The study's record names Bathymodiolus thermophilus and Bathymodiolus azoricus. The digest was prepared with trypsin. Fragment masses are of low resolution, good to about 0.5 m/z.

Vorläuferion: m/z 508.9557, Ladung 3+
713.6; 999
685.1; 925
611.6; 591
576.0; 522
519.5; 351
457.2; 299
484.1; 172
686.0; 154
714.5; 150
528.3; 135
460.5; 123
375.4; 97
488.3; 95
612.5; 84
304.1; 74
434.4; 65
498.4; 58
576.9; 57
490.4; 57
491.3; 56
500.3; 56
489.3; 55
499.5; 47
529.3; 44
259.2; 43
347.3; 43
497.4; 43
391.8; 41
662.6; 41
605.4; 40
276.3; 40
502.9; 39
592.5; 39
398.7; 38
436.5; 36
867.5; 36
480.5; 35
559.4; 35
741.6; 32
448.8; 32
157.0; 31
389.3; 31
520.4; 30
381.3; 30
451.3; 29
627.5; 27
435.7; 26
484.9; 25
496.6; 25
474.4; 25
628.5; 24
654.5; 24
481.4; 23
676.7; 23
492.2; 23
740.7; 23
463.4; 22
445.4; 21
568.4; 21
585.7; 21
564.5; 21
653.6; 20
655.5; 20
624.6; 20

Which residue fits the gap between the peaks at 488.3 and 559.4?
Subtraction gives 71.1, which matches the residue mass of alanine (A) (71.0).

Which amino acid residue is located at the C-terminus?
Residue: lysine (K).

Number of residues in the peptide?
The peptide has 15 residues.

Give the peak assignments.
474.4: y4, 867.5: y8, 434.4: y8^2+, 484.1: y9^2+, 519.5: y10^2+, 576.0: y11^2+, 685.1: y13^2+, 713.6: y14^2+, 157.0: b2, 304.1: b3, 375.4: b4, 488.3: b5, 559.4: b6, 457.2: y13^3+ or y4-NH3, 611.6: y12^2+ or y5

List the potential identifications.
VGFAIAVANAHDLVK (firm)

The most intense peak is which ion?
What appears at m/z 713.6 is y14^2+, namely the last 14 residues (GFAIAVANAHDLVK), charge 2+.

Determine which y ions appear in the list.
y4, y8, y9, y10, y11, y13 and y14.